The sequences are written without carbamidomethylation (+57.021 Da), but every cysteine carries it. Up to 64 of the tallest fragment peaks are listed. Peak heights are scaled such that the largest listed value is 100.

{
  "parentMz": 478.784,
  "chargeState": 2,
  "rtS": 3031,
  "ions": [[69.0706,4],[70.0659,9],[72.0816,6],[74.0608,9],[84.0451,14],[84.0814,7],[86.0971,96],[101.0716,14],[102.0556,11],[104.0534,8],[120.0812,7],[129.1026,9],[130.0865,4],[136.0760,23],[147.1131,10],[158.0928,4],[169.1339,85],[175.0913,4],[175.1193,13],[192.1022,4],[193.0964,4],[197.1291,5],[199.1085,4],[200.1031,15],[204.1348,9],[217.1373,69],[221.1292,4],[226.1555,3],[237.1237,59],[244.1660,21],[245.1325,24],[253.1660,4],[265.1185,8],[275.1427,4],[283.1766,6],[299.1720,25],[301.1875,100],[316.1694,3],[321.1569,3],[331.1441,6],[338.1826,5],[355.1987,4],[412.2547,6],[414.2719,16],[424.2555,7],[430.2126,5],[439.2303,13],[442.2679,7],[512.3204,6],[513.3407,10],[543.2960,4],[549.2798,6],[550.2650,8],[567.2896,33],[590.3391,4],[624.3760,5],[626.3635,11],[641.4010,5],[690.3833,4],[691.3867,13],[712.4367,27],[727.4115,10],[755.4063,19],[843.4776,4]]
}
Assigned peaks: 147.1131 y1 +K, 204.1348 y2 +G, 301.1875 y3 +P, 414.2719 y4 +L, 513.3407 y5 +V, 641.4010 y6 +Q, 712.4367 y7 +A, 843.4776 y8 +M, 245.1325 b2 +LM, 316.1694 b3 +A, 543.2960 b5 +QV, 129.1026 y1-H2O, 130.0865 y1-NH3, 283.1766 y3-H2O, 624.3760 y6-NH3, 217.1373 a2, 200.1031 int(AQ), 299.1720 int(AQV), 331.1441 int(MAQ), 412.2547 int(AQVL), 430.2126 int(MAQV), 70.0659 immonium P, 72.0816 immonium V, 84.0451 immonium Q-NH3, 84.0814 immonium K-NH3, 86.0971 immonium L/I, 101.0716 immonium Q, 104.0534 immonium M
Best candidate: LMAQVLPGK (confidence 0.99)
Calculated monoisotopic mass: 955.5525 Da | Source protein: Putative lipoprotein (PBR_0387, D8DV15) | Residues: 288-296 | Observed mass: 955.553 Da

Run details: The sample was sourced from Segatella baroniae B14. The sample: strain: B14; material: cells; medium: M2-B. The peptides come from proteins digested with trypsin. MS/MS on Q Exactive HF, fragmentation by HCD.